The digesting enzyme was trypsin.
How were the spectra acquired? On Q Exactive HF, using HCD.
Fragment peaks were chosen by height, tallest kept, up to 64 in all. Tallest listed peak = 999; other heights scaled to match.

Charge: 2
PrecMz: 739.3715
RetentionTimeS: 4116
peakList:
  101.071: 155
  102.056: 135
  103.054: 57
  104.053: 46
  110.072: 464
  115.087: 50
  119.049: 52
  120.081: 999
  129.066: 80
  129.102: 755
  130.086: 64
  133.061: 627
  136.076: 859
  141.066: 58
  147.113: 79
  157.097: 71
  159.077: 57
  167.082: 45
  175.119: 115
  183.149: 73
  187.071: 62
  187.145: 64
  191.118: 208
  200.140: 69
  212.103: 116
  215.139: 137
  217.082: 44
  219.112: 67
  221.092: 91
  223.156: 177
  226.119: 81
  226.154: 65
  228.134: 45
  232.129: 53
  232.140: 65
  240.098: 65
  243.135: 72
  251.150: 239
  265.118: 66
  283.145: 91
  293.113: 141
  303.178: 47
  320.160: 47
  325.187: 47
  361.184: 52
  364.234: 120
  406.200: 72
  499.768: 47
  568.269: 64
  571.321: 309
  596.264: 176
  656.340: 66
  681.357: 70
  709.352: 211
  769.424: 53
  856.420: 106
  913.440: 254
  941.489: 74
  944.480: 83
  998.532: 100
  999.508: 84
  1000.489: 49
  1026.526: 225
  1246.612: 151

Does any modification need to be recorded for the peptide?
No modification to report.

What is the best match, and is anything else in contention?
SELEHLFGLYGVN [very high]

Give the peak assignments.
133.061	y1
232.129	y2
217.082	b2
596.264	b5
709.352	b6
856.420	b7
913.440	b8
1026.526	b9
1246.612	b11
681.357	a6
998.532	a9
129.102	internal GV-28
157.097	internal GV
215.139	internal EL-28
221.092	internal YG
223.156	internal HL-28
243.135	internal EL
251.150	internal HL
320.160	internal YGV
102.056	imm E
110.072	imm H
120.081	imm F
136.076	imm Y

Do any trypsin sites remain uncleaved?
No missed sites.